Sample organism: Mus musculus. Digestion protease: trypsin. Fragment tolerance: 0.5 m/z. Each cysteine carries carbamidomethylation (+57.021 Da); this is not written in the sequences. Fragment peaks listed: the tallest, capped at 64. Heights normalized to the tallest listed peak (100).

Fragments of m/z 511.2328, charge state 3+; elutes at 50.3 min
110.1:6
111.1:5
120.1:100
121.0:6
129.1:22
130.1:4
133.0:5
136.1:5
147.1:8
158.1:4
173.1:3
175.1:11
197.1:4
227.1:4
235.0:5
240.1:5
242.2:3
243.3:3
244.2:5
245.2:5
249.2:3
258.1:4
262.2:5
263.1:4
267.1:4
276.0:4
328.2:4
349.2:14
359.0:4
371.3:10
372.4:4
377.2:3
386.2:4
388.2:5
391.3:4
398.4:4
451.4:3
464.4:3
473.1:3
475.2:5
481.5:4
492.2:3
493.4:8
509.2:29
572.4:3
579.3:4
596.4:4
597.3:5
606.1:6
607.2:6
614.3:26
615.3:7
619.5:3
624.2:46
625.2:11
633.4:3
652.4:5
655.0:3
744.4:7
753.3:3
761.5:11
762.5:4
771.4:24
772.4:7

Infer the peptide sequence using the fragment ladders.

Precursor m/z 511.2328 at 3+ works out to 1530.677 Da neutral mass.

Reading the y ions from the C-terminus, with water plus a proton (19.018) as the start:
y1 175.1: +156.1 = R
y2 262.2: +87.1 = S
y3 349.2: +87.0 = S
y4 509.2: +160.0 = C(+57.02)
y5 624.2: +115.0 = D
y6 771.4: +147.2 = F
From the final y ion to the full peptide (MH+): 760.3 = a gap of unknown composition

b ladder as read from the N-terminus, with a proton (1.007) as the base:
b2 258.1: +257.1 = a gap consistent with A + W, or C(+57.02) + P, or E + K/Q, or R + T
b3 371.3: +113.2 = L/I
b5 614.3: +243.0 = a gap consistent with D + K/Q, or E + N, or G + W, or R + S
b6 761.5: +147.2 = F

Partial sequence: {257.1}L{243.0}FFDCSSR. Mass does not tell L from I, so L stands for either.

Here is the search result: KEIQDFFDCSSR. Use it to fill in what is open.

257.1: KE, 257.138 by calculation
243.0: QD, 243.086 by calculation
Peptide mass: 1530.677 Da (calculated).

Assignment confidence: firm
Matched peaks: 120.1 is F immonium | 158.1 is y1-NH3 | 175.1 is y1 | 240.1 is b2-H2O | 244.2 is y2-H2O | 258.1 is b2 | 262.2 is y2 | 349.2 is y3 | 371.3 is b3 | 386.2 is y6 2+ | 492.2 is y4-NH3 | 509.2 is y4 | 597.3 is b5-NH3 | 614.3 is b5 | 615.3 is b5 13C | 624.2 is y5 | 625.2 is y5 13C | 761.5 is b6 | 762.5 is b6 13C | 771.4 is y6 | 772.4 is y6 13C